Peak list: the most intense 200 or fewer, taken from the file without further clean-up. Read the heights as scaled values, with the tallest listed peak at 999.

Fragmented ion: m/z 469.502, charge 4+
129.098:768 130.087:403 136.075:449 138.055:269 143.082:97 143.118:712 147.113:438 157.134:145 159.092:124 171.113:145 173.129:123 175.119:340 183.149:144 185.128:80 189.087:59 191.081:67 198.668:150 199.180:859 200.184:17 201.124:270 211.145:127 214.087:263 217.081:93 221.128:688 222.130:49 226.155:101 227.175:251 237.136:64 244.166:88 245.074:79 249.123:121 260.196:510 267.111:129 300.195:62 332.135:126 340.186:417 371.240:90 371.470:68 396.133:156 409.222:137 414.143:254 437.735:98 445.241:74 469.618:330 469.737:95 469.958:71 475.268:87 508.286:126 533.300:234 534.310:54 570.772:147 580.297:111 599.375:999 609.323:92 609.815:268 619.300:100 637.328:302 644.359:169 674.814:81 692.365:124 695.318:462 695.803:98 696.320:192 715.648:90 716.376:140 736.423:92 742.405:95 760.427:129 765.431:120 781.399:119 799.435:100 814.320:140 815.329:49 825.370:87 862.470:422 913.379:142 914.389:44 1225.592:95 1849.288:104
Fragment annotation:
599.375 → y5+
199.180 → a2+
260.196 → y2+
147.113 → y1+
340.186 → int. PLE
130.087 → y1-NH3+
227.175 → b2+
736.423 → y6+
445.241 → b4+
300.195 → y5++
200.184 → a2+ iso1
Best hit: LLAM[Oxidation]SNHQEVHPLELK
Estimated probability: 90%
Bonds covered: 6 of 15; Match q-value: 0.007; Source protein: SET domain-containing protein (SMACR_08107, A0A8S8ZB36); Order not fixed by the main ion series: A3-M4, S5-V10, P12-E14

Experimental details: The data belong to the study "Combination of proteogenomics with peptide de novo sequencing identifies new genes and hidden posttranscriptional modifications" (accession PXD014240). Sample species: Sordaria macrospora. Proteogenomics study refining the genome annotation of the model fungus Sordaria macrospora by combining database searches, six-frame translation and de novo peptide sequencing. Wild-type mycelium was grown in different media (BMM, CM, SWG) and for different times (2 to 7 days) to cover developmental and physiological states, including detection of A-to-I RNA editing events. Cleavage enzyme: trypsin.